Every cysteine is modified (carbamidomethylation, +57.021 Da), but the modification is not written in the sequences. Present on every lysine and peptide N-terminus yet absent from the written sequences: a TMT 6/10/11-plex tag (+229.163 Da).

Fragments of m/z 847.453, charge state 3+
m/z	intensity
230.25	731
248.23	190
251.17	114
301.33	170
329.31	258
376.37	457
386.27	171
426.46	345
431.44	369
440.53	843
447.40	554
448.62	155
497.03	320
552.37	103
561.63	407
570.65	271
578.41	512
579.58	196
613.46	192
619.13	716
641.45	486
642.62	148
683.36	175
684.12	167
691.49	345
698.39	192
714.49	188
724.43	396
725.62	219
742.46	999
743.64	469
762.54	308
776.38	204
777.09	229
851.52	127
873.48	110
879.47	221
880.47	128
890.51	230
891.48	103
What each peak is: 376.37 is y1+; 447.40 is y2+; 578.41 is y3+; 691.49 is y4+; 762.54 is y5+; 329.31 is b1+; 386.27 is b2+; 641.45 is b5+; 742.46 is b6+; 879.47 is b7+; 440.53 is b7++; 497.03 is b8++; 561.63 is b9++; 619.13 is b10++; 683.36 is b11++; 776.38 is b13++; 873.48 is y6-NH3+; 552.37 is b4-H2O+; 724.43 is b6-H2O+; 301.33 is a1+; 613.46 is a5+; 714.49 is a6+; 851.52 is a7+; 579.58 is y3+ M+1; 642.62 is b5+ M+1; 725.62 is b6-H2O+ M+1; 743.64 is b6+ M+1; 880.47 is b7+ M+1
ID: VGPSATHLEDEEGVQALMAK - almost certain
Molecular formula: C104[13C]8H184N26[15N]2O36S | Calculated monoisotopic mass: 2539.3358 Da | Share of listed intensity explained: 75% | From protein: Protein disulfide-isomerase A2 (Pdia2, D3Z6P0) | Organism: Mus musculus | Precursor neutral mass: 2539.337 Da

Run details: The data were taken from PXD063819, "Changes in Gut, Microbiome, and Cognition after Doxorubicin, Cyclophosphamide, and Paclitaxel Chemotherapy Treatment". This one is from Mus musculus. Peptides were produced with trypsin as the protease. Source instrument: Orbitrap Eclipse. Fragment m/z values are accurate only to about 0.5.